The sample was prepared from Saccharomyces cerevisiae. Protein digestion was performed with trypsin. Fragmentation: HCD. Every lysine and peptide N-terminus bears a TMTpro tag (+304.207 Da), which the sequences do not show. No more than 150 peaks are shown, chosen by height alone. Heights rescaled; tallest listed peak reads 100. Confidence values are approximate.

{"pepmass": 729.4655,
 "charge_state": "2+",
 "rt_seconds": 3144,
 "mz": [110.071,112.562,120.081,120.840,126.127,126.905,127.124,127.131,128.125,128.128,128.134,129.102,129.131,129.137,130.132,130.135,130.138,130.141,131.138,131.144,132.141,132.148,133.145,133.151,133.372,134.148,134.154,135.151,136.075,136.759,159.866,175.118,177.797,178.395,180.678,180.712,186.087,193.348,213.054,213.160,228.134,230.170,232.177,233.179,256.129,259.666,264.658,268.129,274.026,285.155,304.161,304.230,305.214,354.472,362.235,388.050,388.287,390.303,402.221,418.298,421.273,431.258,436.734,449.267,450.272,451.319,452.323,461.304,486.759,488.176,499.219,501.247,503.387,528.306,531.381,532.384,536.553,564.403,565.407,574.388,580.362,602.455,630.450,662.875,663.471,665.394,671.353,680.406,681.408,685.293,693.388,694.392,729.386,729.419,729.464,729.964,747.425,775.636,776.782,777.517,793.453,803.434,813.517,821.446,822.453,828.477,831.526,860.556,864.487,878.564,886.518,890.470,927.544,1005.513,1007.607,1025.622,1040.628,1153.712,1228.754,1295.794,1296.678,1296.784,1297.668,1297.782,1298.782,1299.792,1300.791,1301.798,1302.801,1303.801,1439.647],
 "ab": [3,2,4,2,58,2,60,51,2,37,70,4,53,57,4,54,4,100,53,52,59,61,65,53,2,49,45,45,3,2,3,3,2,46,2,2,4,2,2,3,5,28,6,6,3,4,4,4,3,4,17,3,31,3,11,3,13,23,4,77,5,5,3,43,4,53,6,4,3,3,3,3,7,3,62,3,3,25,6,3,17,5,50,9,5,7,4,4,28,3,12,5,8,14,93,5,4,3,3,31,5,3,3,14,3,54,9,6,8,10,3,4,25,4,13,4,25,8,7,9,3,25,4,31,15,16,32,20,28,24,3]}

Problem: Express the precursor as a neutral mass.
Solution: That works out to 1456.916 Da: (m/z − 1.00728) × 2.

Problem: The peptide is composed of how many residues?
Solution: 7 amino acid residues.

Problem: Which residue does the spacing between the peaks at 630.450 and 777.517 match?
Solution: Peak-to-peak difference 147.067; matches phenylalanine (F), residue mass 147.068.

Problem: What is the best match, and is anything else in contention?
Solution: LLVFTEK
P(correct): 0.99

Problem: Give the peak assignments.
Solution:
| m/z | ion |
|---|---|
| 120.081 | Imm-F |
| 126.127 | reporter |
| 127.124 | reporter |
| 127.131 | reporter |
| 128.125 | reporter |
| 128.128 | reporter |
| 128.134 | reporter |
| 129.131 | reporter |
| 129.137 | reporter |
| 130.132 | reporter |
| 130.135 | reporter |
| 130.138 | reporter |
| 130.141 | reporter |
| 131.138 | reporter |
| 131.144 | reporter |
| 132.141 | reporter |
| 132.148 | reporter |
| 133.145 | reporter |
| 133.151 | reporter |
| 134.148 | reporter |
| 134.154 | reporter |
| 135.151 | reporter |
| 213.160 | internal LV |
| 305.214 | whole tag |
| 390.303 | a_1 |
| 418.298 | b_1 |
| 451.319 | y_1 |
| 452.323 | y_1 13C |
| 503.387 | a_2 |
| 531.381 | b_2 |
| 532.384 | b_2 13C |
| 580.362 | y_2 |
| 602.455 | a_3 |
| 630.450 | b_3 |
| 681.408 | y_3 |
| 729.464 | parent++ |
| 729.964 | parent++ 13C |
| 777.517 | b_4 |
| 828.477 | y_4 |
| 860.556 | b_5-H2O |
| 878.564 | b_5 |
| 927.544 | y_5 |
| 1007.607 | b_6 |
| 1040.628 | y_6 |